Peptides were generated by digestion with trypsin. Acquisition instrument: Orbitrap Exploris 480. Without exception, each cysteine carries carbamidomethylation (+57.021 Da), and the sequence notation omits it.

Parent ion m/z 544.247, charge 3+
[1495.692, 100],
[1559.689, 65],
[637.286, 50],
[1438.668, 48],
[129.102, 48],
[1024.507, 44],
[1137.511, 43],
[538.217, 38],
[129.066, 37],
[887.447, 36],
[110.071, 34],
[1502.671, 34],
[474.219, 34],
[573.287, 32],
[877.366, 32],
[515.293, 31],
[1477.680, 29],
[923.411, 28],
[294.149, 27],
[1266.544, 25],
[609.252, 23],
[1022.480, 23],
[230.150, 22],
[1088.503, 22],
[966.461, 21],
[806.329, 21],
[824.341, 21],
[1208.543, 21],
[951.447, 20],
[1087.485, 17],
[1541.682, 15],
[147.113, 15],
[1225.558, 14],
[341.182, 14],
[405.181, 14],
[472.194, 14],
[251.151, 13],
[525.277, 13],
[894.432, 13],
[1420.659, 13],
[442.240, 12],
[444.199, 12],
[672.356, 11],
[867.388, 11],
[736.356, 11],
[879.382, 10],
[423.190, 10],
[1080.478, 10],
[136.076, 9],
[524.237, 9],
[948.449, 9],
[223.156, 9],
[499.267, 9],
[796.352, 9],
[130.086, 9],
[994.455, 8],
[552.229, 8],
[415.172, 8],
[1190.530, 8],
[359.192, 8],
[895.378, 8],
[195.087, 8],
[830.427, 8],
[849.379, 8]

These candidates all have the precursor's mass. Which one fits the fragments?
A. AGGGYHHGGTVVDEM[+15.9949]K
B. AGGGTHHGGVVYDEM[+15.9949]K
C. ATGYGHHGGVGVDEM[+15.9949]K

Final answer: A, AGGGYHHGGTVVDEM[+15.9949]K. In terms of matched b and y ions, the counts are 16 for A, 8 for B and 8 for C.

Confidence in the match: very strong, 99%
Peaks accounted for:
- 1495.692: y15-CH4SO
- 1559.689: y15
- 637.286: y5
- 1438.668: y14-CH4SO
- 129.102: y1-H2O
- 1024.507: y10-CH4SO
- 538.217: y4
- 129.066: b2
- 887.447: y9-CH4SO
- 110.071: imm(H)
- 1502.671: y14
- 474.219: y4-CH4SO
- 573.287: y5-CH4SO
- 877.366: b10-H2O
- 294.149: y2
- 230.150: y2-CH4SO
- 1088.503: y10
- 1208.543: b13
- 951.447: y9
- 1541.682: y15-H2O
- 147.113: y1
- 1225.558: y11
- 405.181: y3-H2O
- 894.432: y8
- 672.356: y6-CH4SO
- 867.388: a10
- 736.356: y6
- 423.190: y3
- 136.076: imm(Y)
- 130.086: y1-NH3
- 994.455: b11
- 415.172: internal GGYH
- 1190.530: b13-H2O
- 359.192: y3-CH4SO
- 895.378: b10
- 830.427: y8-CH4SO